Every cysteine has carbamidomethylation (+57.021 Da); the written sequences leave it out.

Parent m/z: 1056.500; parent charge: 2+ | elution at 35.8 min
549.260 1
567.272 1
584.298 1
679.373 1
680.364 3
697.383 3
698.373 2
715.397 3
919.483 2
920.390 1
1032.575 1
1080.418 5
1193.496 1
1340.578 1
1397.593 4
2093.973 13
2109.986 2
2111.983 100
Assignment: QASLTTIGFICDTDDADLR
Reliability: 90%
Other contenders: none in contention
Modifications: only the fixed ones | Monoisotopic mass: 2110.9841 Da | Share of listed intensity explained: 85% | Backbone bonds with an ion: 5 of 18 | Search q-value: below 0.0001 | From protein: Importin-95 (PDIGIT_LOCUS9614, A0A9W4UHX7) | Taxon: Periconia digitata | Measured neutral mass: 2110.985 Da
Assigned peaks:
- b_6-H2O, 584.298
- b_7-H2O, 697.383
- b_7-NH3, 698.373
- b_7, 715.397
- b_9, 919.483
- y_8, 920.390
- b_10, 1032.575
- y_9, 1080.418
- y_10, 1193.496
- y_11, 1340.578
- y_12, 1397.593
- parent, 2111.983

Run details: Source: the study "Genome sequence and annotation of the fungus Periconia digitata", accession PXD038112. Species: Periconia digitata. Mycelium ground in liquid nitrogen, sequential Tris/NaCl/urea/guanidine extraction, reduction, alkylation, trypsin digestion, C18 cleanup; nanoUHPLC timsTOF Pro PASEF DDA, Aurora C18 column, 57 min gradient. Sample conditions: strain: Y3 (CNCM I-4278); material: mycelium. Digestion was done with trypsin. For these measurements the instrument was timsTOF Pro.